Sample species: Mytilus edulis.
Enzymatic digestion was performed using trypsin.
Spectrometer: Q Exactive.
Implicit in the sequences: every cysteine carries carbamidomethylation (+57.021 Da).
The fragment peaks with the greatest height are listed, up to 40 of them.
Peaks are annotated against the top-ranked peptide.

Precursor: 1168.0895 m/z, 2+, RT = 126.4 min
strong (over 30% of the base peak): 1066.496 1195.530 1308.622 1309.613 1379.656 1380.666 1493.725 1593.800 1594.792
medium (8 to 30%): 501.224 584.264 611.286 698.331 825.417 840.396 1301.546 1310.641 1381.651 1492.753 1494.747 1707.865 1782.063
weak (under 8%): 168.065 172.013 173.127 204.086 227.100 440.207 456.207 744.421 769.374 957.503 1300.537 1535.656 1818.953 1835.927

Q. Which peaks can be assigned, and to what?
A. 611.29 y4; 698.33 y5 +S; 769.37 y6 +A; 840.40 y7 +A; 1066.50 y9 +PE; 1195.53 y10 +E; 1308.62 y11 +L; 1379.66 y12 +A; 1492.75 y13 +L; 1593.80 y14 +T; 501.22 b6; 825.42 b9-H2O; 1707.87 b18-NH3; 227.10 EP internal; 456.21 PEAAS internal; 1380.67 y12 13C; 1594.79 y14 13C

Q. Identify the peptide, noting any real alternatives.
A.
1) AGISGDQLTLALEPEAASLYCR 0.99

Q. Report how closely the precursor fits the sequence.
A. Theoretical m/z 1168.0836; mass error +5.1 ppm.

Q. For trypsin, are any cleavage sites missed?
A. No.